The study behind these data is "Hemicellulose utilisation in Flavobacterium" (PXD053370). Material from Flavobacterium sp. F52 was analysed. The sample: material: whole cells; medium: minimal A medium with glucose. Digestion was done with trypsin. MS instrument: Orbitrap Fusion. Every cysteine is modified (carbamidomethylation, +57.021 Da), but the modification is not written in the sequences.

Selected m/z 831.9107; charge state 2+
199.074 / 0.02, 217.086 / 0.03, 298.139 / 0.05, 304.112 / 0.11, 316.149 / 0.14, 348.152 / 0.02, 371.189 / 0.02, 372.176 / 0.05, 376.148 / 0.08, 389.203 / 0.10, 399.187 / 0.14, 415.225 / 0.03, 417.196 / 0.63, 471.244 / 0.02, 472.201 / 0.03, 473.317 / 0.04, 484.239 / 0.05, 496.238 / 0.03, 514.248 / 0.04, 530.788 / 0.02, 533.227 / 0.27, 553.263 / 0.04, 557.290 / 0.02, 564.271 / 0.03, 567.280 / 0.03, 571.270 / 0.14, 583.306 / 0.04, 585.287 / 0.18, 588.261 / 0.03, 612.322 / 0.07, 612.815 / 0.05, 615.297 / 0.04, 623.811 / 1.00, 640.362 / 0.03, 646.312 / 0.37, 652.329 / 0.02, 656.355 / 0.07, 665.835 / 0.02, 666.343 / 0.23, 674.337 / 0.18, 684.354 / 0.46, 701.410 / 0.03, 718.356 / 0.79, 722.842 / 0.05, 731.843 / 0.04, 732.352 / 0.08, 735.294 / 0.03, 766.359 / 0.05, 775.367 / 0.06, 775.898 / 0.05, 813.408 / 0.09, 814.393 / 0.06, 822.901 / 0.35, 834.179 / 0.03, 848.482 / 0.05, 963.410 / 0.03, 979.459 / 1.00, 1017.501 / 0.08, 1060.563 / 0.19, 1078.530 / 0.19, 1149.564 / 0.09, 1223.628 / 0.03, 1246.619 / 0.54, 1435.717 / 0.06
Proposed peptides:
  LSDTPAVFWLDENR (99%)
PTMs: none; Elemental formula: C75H111N19O24; Calculated monoisotopic mass: 1661.8049 Da; Precursor error: +1.1 ppm; Explained intensity: 74%; Backbone bonds with an ion: 9 of 13; Precursor neutral mass: 1661.807 Da; Order not shown by the fragments: F8-W9, D11-R14
Interpreted peaks:
ion	m/z
b3-H2O	298.139
internal SDT	304.112
b3	316.149
a4	389.203
b4-H2O	399.187
b4	417.196
internal LDEN	472.201
b5-H2O	496.238
b5	514.248
y4	533.227
a6	557.290
b6-H2O	567.280
b6	585.287
y10-NH3^2	615.297
y10^2	623.811
y5	646.312
a7	656.355
b7-H2O	666.343
y11^2	674.337
b7	684.354
y12-H2O^2	722.842
y12^2	731.843
y13-H2O^2	766.359
y13^2	775.367
b8-H2O	813.408
precursor-H2O^2	822.901
y7	979.459
b9	1017.501
y8	1078.530
y9	1149.564
y10	1246.619